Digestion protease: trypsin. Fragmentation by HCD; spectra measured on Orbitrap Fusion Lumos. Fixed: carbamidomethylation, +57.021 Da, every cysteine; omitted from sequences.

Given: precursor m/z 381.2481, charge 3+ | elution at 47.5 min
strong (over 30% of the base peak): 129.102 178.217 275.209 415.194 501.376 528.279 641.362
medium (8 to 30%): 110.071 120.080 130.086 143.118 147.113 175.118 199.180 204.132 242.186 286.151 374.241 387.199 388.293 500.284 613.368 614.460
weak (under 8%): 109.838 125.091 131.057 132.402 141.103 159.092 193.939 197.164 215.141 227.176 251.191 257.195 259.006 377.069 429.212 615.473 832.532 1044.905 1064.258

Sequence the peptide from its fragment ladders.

The neutral mass is 1140.722 Da for the 3+ precursor at m/z 381.2481.

Series: y; read from: C-terminus; start: water plus a proton (19.018):
y1 147.113: +128.095 = K
y2 275.209: +128.096 = K
y3 388.293: +113.084 = L/I
y4 501.376: +113.083 = L/I
y5 614.460: +113.084 = L/I
Between the last y ion and the whole peptide (MH+): 527.27 = an unread stretch

b series, reading in from the N-terminus, initial value a proton (1.007):
b2 286.151: +285.144 = a gap that fits E + R, or V + W (order open)
b3 415.194: +129.043 = E
b4 528.279: +113.085 = L/I
b5 641.362: +113.083 = L/I

So far the sequence reads (285.144 Da)ELLLLKK, with masses in place of the unread parts. Read L as L or I.

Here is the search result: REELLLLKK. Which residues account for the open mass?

Gap 285.144 -> RE (285.144)
Peptide mass: 1140.723 Da (calculated).

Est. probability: 99%
Identified fragments: 147.113 y1, 275.209 y2, 388.293 y3, 501.376 y4, 251.191 y4(2+), 614.460 y5, 286.151 b2, 415.194 b3, 528.279 b4, 641.362 b5, 129.102 y1-H2O, 130.086 y1-NH3, 257.195 y2-H2O, 387.199 a3, 500.284 a4, 613.368 a5, 199.180 LL-CO internal, 227.176 LL internal, 242.186 LK internal